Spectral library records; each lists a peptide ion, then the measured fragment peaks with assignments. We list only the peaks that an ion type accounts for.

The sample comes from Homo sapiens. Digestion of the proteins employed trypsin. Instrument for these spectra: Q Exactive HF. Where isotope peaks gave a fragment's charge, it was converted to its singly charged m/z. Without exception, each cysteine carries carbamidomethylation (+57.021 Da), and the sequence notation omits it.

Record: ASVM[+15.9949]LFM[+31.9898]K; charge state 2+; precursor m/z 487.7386
717.3311 -> I=100 = y5
570.2956 -> I=56 = y4
816.3995 -> I=52 = y6
457.2116 -> I=46 = y3
752.4015 -> I=44 = y6-CH4SO
653.3327 -> I=40 = y5-CH4SO
310.1431 -> I=38 = y2
131.0816 -> I=28 = a2
159.0765 -> I=27 = b2
159.1129 -> I=25 = int SV-CO
129.1024 -> I=24 = y1-H2O
147.1128 -> I=24 = y1
839.4333 -> I=22 = y7-CH4SO
240.1342 -> I=20 = b3-H2O
903.4308 -> I=16 = y7
120.0810 -> I=13 = imm. F
130.0864 -> I=13 = y1-NH3
187.1078 -> I=10 = int SV
247.1113 -> I=9 = int VM[+15.9949]
258.1450 -> I=8 = b3
261.1266 -> I=6 = int M[+15.9949]L
311.1055 -> I=6 = int FM[+31.9898]
169.0970 -> I=6 = int SV-H2O
334.1428 -> I=5 = int SVM[+15.9949]
424.1900 -> I=4 = int LFM[+31.9898]
405.1803 -> I=4 = b4
Certainty: probable, 90%

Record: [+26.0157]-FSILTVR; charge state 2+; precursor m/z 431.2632
601.4034 -> I=100 = y5
488.3193 -> I=95 = y4
233.1284 -> I=72 = a2
261.1233 -> I=47 = b2
120.0810 -> I=36 = imm. F
243.1128 -> I=36 = b2-H2O
175.1190 -> I=29 = y1
146.0965 -> I=26 = a1
688.4359 -> I=14 = y6
356.1967 -> I=10 = b3-H2O
670.4248 -> I=6 = y6-H2O
158.0926 -> I=4 = y1-NH3
257.1602 -> I=4 = y2-NH3
374.2079 -> I=4 = b3
201.1233 -> I=3 = int SI
358.2082 -> I=3 = y3-NH3
470.3083 -> I=3 = y4-H2O
174.0913 -> I=3 = b1
471.2926 -> I=3 = y4-NH3
227.1752 -> I=3 = int IL
173.1285 -> I=2 = int SI-CO
215.1390 -> I=2 = int LT
Certainty: probable, 85%

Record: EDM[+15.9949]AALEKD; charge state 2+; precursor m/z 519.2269
374.1015 -> I=100 = b3-H2O
262.1397 -> I=57 = y2
445.1388 -> I=38 = b4-H2O
575.3037 -> I=29 = y5
646.3412 -> I=27 = y6
504.2666 -> I=23 = y4
516.1760 -> I=22 = b5-H2O
391.1819 -> I=21 = y3
373.1718 -> I=17 = y3-H2O
102.0555 -> I=14 = a1
245.0768 -> I=8 = b2
227.0661 -> I=7 = b2-H2O
134.0449 -> I=7 = y1
245.1132 -> I=7 = y2-NH3
793.3773 -> I=6 = y7
392.1117 -> I=5 = b3
Certainty: secure, 99%

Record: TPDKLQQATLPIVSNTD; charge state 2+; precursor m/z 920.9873
1096.6008 -> I=100 = b10
745.3734 -> I=76 = y7
1078.5874 -> I=44 = b10-H2O
211.1443 -> I=31 = int LP
310.2126 -> I=28 = int PIV
1306.7375 -> I=26 = b12
418.1569 -> I=26 = y4-H2O
1405.8044 -> I=25 = b13
235.0926 -> I=22 = y2
983.5168 -> I=20 = b9
217.0820 -> I=19 = y2-H2O
183.1494 -> I=17 = int LP-CO
331.1248 -> I=16 = y3-H2O
728.3450 -> I=16 = y7-NH3
882.4684 -> I=16 = b8
811.4315 -> I=15 = b7
1193.6530 -> I=15 = b11
535.2365 -> I=15 = y5
517.2257 -> I=14 = y5-H2O
727.3628 -> I=14 = y7-H2O
419.1410 -> I=14 = y4-NH3
303.1300 -> I=13 = int SNT
511.2879 -> I=12 = int PIVSN
518.2097 -> I=12 = y5-NH3
332.1090 -> I=12 = y3-NH3
216.0981 -> I=11 = int NT
555.3143 -> I=11 = b5
683.3732 -> I=10 = b6
436.1683 -> I=9 = y4
397.2446 -> I=9 = int PIVS
202.0822 -> I=9 = int SN
402.1986 -> I=9 = int VSNT
1288.7264 -> I=8 = b12-H2O
442.2302 -> I=7 = b4
612.3358 -> I=7 = int PIVSNT
301.1507 -> I=7 = int QAT
1068.6042 -> I=7 = a10
1175.6418 -> I=6 = b11-H2O
349.1357 -> I=6 = y3
858.4584 -> I=6 = y8
1840.9575 -> I=5 = precursor
965.5036 -> I=5 = b9-H2O
537.3040 -> I=5 = b5-H2O
854.4711 -> I=5 = b16^2
283.1405 -> I=4 = int QAT-H2O
653.8732 -> I=4 = b12^2
187.1080 -> I=4 = int VS
1278.7417 -> I=4 = a12
548.8044 -> I=4 = b10^2
Certainty: secure, 99%